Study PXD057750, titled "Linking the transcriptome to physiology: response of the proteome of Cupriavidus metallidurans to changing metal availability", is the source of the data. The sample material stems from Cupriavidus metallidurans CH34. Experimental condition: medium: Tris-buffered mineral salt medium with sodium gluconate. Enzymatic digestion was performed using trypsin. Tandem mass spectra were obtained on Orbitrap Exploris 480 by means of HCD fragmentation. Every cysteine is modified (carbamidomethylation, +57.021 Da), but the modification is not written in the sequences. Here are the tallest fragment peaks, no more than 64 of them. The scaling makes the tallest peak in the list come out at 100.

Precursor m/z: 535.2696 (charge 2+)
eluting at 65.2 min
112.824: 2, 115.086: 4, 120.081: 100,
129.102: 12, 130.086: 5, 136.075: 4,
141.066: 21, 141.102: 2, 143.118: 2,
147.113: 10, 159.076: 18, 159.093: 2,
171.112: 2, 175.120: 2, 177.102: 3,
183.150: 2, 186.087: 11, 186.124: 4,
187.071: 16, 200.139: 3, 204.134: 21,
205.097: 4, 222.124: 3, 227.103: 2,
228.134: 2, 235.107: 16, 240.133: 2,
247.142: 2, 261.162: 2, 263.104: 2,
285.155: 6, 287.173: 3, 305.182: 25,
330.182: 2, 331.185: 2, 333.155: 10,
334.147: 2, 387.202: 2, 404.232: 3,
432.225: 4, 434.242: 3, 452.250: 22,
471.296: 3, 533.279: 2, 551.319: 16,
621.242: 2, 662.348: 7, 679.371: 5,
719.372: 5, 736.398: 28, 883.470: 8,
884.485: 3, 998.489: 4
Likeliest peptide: ADFGQVFTGK
Conf.: 99%
Other contenders: none
Modified residues: none
Precursor error: +0.6 ppm
Intensity explained: 85%
Bonds covered: 9 of 9
Protein match: Sulfurtransferase (sseA, Q1LK29)
Protein's organism: Cupriavidus metallidurans
Observed mass: 1068.525 Da
Peak labels:
147.11: y(1)
204.13: y(2)
305.18: y(3)
452.25: y(4)
551.32: y(5)
679.37: y(6)
736.40: y(7)
883.47: y(8)
998.49: y(9)
187.07: b(2)
129.10: y(1)-H2O
130.09: y(1)-NH3
186.12: y(2)-H2O
287.17: y(3)-H2O
434.24: y(4)-H2O
662.35: y(6)-NH3
331.19: y(6)-H2O++
719.37: y(7)-NH3
159.08: a(2)
177.10: internal FG-CO
186.09: internal GQ
200.14: internal QV-CO
205.10: internal FG
228.13: internal QV
235.11: internal DF-CO
247.14: internal VF
263.10: internal DF
285.16: internal GQV
333.16: internal FGQ
432.23: internal FGQV
120.08: imm F